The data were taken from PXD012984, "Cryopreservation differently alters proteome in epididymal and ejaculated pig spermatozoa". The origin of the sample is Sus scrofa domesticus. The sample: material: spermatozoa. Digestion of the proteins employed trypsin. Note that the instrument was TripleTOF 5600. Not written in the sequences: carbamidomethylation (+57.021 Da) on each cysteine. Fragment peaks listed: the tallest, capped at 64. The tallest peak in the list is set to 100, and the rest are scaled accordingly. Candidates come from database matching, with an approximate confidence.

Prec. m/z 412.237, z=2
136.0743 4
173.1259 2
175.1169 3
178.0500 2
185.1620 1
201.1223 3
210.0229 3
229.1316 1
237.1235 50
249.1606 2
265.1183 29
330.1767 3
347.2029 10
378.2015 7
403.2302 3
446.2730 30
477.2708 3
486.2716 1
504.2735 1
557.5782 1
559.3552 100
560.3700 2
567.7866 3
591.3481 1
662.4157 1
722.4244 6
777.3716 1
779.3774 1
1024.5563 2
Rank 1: TYLVTAR
Confidence in the match: confident
Mods: none
Chemical formula: C37H62N10O11
Theoretical neutral mass: 822.4600 Da
Backbone bonds with an ion: 5 of 6
Neutral mass: 822.459 Da
Order not shown by the fragments: T5-A6
Peak identities:
| m/z | ion |
|---|---|
| 559.3552 | y5 |
| 237.1235 | a2 |
| 446.2730 | y4 |
| 265.1183 | b2 |
| 347.2029 | y3 |
| 378.2015 | b3 |
| 722.4244 | y6 |
| 136.0743 | imm. Y |
| 477.2708 | b4 |
| 201.1223 | internal-VT |
| 403.2302 | precursor-H2O++ |
| 175.1169 | y1 |
| 330.1767 | y3-NH3 |
| 229.1316 | y2-NH3 |